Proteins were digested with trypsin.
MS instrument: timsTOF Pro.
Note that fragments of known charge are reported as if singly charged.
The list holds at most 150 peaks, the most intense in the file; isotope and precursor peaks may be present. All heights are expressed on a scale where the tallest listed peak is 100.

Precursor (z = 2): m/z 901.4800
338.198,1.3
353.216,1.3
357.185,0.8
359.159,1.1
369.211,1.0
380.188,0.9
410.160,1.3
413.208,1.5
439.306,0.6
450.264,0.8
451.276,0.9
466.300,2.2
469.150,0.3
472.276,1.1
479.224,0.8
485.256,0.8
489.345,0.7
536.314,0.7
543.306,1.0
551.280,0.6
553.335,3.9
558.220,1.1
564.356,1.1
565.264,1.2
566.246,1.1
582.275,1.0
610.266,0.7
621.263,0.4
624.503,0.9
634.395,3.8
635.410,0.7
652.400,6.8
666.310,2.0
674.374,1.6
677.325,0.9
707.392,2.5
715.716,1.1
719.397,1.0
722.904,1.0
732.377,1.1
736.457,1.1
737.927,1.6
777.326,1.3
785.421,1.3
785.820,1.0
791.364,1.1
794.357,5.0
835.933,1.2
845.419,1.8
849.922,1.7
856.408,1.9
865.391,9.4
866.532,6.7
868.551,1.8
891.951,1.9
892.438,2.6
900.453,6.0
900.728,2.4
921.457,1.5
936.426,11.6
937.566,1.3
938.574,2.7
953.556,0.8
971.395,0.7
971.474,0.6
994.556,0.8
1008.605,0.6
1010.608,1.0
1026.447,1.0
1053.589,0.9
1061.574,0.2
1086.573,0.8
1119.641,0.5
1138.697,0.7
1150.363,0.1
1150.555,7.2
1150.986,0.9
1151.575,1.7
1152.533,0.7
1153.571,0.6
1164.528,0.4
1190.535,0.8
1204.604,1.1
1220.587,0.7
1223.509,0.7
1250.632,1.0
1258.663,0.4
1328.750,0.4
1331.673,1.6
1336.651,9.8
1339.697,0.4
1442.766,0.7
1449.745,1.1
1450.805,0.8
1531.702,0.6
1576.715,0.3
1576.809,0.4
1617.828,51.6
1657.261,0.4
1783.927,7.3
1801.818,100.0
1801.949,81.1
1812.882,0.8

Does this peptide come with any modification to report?
Yes, it carries hydroxyisobutyrylation on K8.

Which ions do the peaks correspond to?
794.357 = y7+ | 865.391 = y8+ | 936.426 = y9+ | 1150.555 = y10+ | 1336.651 = y12+ | 1449.745 = y13+ | 1617.828 = y15+ | 353.216 = b4+ | 466.300 = b5+ | 553.335 = b6+ | 652.400 = b7+ | 866.532 = b8+ | 937.566 = b9+ | 1008.605 = b10+ | 777.326 = y7-NH3+ | 835.933 = y16-H2O++ | 634.395 = b7-H2O+ | 1119.641 = b11-NH3+ | 1801.949 = parent+ | 369.211 = internal PALS | 472.276 = internal SVK(hib)A

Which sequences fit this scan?
LAPALSVK(hib)AAQTSDSEK
Chance of being right: 90%

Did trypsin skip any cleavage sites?
No missed cleavages.

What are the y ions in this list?
y7, y8, y9, y10, y12, y13 and y15.

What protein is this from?
Transaldolase (Taldo1, Q93092), residues 270 to 286.

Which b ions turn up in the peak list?
b4, b5, b6, b7, b8, b9 and b10.